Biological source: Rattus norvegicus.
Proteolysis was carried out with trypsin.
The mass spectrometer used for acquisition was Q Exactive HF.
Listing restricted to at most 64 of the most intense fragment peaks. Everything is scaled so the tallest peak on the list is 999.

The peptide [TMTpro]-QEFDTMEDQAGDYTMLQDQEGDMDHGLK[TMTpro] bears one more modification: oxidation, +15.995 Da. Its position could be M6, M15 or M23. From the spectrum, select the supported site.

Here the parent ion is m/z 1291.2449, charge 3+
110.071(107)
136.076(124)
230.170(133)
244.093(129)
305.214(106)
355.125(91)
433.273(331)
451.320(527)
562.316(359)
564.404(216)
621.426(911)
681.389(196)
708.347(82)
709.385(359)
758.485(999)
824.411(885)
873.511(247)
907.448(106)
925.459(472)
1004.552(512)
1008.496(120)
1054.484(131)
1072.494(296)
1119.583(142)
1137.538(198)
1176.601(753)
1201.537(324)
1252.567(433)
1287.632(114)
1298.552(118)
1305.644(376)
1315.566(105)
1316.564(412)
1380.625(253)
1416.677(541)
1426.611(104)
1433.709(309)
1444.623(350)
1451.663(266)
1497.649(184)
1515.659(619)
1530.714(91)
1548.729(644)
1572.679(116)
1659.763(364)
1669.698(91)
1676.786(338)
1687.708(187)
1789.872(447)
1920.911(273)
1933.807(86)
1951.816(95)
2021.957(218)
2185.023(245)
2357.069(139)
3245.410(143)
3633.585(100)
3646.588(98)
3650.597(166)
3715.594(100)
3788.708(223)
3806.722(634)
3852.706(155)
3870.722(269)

b7 at 1201.537, b8 at 1316.564 and b9 at 1444.623 can be explained by M6 but not by M15. The ion evidence from y6 at 1004.552, y8 at 1176.601 and y11 at 1548.729 matches a modified M6 and not a modification on M23. Assigned site M6: [TMTpro]-QEFDTM[Oxidation]EDQAGDYTMLQDQEGDMDHGLK[TMTpro].

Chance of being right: 99%
Peak identities:
451.320,y1
564.404,y2
621.426,y3
758.485,y4
873.511,y5
1004.552,y6
1119.583,y7
1176.601,y8
1305.644,y9
1433.709,y10
1548.729,y11
1676.786,y12
1789.872,y13
1920.911,y14
2021.957,y15
2185.023,y16
2357.069,y18
433.273,b1
562.316,b2
709.385,b3
824.411,b4
925.459,b5
1072.494,b6
1201.537,b7
1316.564,b8
1444.623,b9
1515.659,b10
1572.679,b11
1687.708,b12
1951.816,b14
1287.632,y9-H2O
1416.677,y10-NH3
708.347,y10-H2O++
1530.714,y11-H2O
1659.763,y12-NH3
907.448,b5-H2O
1008.496,b6-CH4SO
1054.484,b6-H2O
1137.538,b7-CH4SO
1252.567,b8-CH4SO
1298.552,b8-H2O
1380.625,b9-CH4SO
1426.611,b9-H2O
1451.663,b10-CH4SO
1497.649,b10-H2O
1669.698,b12-H2O
1933.807,b14-H2O
681.389,a3
244.093,internal DQ
110.071,imm H
136.076,imm Y
305.214,tag ion